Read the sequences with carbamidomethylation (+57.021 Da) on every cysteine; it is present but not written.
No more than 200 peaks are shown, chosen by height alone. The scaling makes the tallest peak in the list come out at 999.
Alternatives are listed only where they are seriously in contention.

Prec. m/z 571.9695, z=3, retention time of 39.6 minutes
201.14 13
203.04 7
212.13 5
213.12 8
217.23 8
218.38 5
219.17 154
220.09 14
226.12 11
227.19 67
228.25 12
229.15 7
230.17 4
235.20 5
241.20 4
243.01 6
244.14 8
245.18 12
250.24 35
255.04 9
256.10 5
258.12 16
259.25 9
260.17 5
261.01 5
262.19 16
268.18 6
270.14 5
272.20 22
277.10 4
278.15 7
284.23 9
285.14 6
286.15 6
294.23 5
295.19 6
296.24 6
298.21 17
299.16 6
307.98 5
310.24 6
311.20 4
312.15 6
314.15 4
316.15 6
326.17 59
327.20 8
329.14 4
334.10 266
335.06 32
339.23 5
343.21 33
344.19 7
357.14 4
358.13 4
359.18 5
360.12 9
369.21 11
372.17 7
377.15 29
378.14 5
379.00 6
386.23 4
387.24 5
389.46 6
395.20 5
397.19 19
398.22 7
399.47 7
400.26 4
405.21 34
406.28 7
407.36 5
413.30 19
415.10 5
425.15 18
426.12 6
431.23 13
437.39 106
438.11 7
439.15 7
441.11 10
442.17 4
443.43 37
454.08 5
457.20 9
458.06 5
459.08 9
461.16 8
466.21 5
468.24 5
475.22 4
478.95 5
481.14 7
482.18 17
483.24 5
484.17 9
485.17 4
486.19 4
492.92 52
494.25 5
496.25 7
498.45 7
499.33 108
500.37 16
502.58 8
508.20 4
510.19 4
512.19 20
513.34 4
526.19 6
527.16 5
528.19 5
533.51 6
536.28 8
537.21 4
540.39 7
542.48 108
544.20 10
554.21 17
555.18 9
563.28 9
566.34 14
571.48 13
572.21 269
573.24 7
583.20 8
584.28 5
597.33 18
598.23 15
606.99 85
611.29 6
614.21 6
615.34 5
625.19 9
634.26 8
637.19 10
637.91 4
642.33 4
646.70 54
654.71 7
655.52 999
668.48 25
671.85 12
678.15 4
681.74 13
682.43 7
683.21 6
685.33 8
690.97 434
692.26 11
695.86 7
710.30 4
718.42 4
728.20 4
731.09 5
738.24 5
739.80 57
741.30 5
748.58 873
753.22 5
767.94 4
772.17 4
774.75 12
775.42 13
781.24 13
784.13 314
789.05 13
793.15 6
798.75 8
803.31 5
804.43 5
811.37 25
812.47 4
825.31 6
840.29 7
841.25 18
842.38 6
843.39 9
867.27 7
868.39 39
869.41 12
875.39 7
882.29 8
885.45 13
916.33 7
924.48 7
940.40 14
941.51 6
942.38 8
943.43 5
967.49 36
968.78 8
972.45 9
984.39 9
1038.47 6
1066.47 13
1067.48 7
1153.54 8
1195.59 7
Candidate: FADAPEVVSLADRAPR
Confidence in the match: 0.99
Mods: none
Chemical formula: C75H120N22O24
Calculated monoisotopic mass: 1712.8846 Da
Precursor error: +1.2 ppm
Bond coverage: 11 of 15
Species: Bacillus subtilis
Measured neutral mass: 1712.887 Da
Residues the ladder does not order: S9-D12, P15-R16
Identified fragments: 219.17 (b2); 250.24 (y4++); 272.20 (y2); 326.17 (y3-NH3); 334.10 (b3); 343.21 (y3); 377.15 (a4); 405.21 (b4); 406.28 (b4 13C); 437.39 (y12+++); 443.43 (y8++); 492.92 (y9++); 499.33 (y4); 500.37 (y4 13C); 542.48 (y10++); 606.99 (y11++); 655.52 (y12++); 668.48 (y6-NH3); 690.97 (y13++); 748.58 (y14++); 784.13 (y15++); 811.37 (b8-H2O); 812.47 (b8-H2O 13C); 868.39 (y8-NH3); 869.41 (y8-NH3 13C); 967.49 (y9-NH3)

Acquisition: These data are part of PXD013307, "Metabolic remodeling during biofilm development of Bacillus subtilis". This one is from Bacillus subtilis subsp. subtilis NCIB 3610 = ATCC 6051 = DSM 10. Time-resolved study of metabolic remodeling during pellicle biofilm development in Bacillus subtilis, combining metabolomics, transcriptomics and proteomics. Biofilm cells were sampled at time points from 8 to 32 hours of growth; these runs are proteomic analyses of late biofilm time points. Peptides were generated by digestion with trypsin. Spectra were acquired by HCD fragmentation. Low-resolution MS/MS; allow 0.5 m/z on fragment masses.